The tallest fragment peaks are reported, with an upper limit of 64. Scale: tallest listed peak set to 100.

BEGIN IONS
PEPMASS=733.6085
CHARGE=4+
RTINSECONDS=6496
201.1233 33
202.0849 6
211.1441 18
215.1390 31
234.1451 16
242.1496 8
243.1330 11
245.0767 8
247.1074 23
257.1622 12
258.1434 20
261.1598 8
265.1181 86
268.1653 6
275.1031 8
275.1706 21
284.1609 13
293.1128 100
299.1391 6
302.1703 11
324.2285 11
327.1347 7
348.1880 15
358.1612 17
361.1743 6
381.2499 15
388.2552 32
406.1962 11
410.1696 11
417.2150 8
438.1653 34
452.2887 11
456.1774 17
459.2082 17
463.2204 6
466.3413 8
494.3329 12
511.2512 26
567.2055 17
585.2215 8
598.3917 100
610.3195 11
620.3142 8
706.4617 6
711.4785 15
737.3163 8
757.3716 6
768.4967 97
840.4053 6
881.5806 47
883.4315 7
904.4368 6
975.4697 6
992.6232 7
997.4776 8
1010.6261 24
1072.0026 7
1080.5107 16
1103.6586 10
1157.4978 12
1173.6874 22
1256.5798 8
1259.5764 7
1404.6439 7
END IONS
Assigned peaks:
* 201.1233 = b2
* 511.2512 = y4
* 234.1451 = y2
* 1080.5107 = y18²⁺
* 348.1880 = y3
* 284.1609 = b3-H2O
* 1157.4978 = y9
* 302.1703 = b3
* 610.3195 = y5
* 997.4776 = y8
* 1256.5798 = y10
* 1072.0026 = y18-NH3²⁺
* 883.4315 = y7
First choice: SLTLEDIPNHGTIHFVC(cam)NSWVYNSK
Assignment confidence: high
Other candidates: none close
Mods: carbamidomethylation on C17
Formula: C131H195N35O40S
Share of listed intensity explained: 15%
Bond coverage: 11 of 24
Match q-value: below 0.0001
Measured neutral mass: 2930.405 Da
Residues whose order the peaks leave open: S1-L2, L4-I7, P8-F15, S19-W20, S24-K25
Likely co-fragmented peptide: EYYELGLPIIQK [z=2] - y2 275.1706, b2 293.1128, y3 388.2552, b3 456.1774, b4 585.2215, y5 598.3917, y6 711.4785, y7 768.4967, y8 881.5806, y9 1010.6261, y10 1173.6874

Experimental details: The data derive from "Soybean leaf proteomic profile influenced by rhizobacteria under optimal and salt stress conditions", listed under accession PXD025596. Biological source: Glycine max. Recorded for this sample: material: leaf; setting: growth chamber, vermiculite; time: 28 days after planting. Proteins were proteolysed with trypsin. Tandem mass spectra were obtained on Q Exactive HF.